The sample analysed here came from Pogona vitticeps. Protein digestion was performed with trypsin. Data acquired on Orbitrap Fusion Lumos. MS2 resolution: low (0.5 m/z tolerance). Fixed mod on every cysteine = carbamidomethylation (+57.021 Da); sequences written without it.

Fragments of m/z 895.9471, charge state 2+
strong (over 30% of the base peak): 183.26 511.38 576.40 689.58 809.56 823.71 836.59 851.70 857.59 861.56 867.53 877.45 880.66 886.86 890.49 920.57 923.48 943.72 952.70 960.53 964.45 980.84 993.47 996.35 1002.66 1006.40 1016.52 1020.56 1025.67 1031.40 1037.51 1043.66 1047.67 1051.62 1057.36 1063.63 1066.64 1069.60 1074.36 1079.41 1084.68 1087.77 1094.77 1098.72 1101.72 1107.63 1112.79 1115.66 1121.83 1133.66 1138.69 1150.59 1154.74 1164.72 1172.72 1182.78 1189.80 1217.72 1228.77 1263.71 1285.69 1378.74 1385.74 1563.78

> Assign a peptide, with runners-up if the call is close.
QVGQDLINSFIENEGK [very strong]

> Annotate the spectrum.
886.86  p-H2O++
923.48  y8
1037.51  y9
1150.59  y10
1263.71  y11
1378.74  y12
1563.78  y14

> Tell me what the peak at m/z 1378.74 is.
m/z 1378.74, ion y12, the last 12 residues (DLINSFIENEGK), charge 1+.

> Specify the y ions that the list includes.
y8, y9, y10, y11, y12 and y14.

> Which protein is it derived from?
Heat shock 70 kDa protein 4L (HSPA4L, A0A6J0SQF3), residues 593 to 608.